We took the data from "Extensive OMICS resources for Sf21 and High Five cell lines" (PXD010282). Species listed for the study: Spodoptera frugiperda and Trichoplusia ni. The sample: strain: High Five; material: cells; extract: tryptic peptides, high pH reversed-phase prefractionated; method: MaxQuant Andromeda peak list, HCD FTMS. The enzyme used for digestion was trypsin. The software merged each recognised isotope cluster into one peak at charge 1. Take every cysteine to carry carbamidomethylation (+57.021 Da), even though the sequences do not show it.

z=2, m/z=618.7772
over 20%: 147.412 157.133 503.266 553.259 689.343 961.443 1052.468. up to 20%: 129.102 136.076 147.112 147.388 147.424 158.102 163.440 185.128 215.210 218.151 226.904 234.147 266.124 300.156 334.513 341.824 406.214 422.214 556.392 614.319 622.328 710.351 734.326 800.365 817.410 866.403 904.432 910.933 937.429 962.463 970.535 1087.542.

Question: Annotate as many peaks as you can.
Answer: y1 +K 147.112, y2 +A 218.151, y4 +GM 406.214, y5 +P 503.266, y6 +W 689.343, y7 +Q 817.410, y8 +S 904.432, y9 +G 961.443, y1-H2O 129.102, y7-NH3 800.365

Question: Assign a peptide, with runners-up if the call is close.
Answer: SGMGSQWPGMAK
Chance of being right: 99%

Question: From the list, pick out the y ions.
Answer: y1, y2, y4, y5, y6, y7, y8 and y9.

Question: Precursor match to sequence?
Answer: The expected m/z is 618.7786, making the error -2.3 ppm.

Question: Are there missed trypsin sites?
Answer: None present.